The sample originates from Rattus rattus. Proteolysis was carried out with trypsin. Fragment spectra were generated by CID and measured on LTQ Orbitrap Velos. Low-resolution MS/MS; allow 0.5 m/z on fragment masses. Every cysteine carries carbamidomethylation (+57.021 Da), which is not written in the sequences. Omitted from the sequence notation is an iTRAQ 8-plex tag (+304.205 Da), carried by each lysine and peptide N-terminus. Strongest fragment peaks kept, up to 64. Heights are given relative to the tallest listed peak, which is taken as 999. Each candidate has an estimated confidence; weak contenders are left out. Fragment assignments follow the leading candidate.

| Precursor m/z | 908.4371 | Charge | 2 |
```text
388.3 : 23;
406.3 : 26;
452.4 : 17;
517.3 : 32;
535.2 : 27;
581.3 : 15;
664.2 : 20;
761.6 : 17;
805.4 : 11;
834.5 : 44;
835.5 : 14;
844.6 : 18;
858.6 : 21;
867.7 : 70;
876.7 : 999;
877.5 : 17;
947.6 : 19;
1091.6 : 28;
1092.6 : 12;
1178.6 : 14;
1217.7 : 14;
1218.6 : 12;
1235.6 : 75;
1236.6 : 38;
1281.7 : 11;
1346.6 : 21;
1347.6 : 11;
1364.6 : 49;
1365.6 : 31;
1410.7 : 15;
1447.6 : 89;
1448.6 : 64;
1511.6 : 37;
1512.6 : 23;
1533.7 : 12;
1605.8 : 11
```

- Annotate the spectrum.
  * 406.3 = y4
* 535.2 = y5
* 834.5 = y8
* 1091.6 = y11
* 1235.6 = y13
* 1364.6 = y14
* 581.3 = b2
* 1281.7 = b10
* 1410.7 = b11
* 388.3 = y4-H2O
* 517.3 = y5-H2O
* 1346.6 = y14-H2O
* 835.5 = y8 13C
* 1092.6 = y11 13C
* 1236.6 = y13 13C
* 1365.6 = y14 13C

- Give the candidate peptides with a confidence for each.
  * M(+15.99)EGSGSLGLEESGSR	99%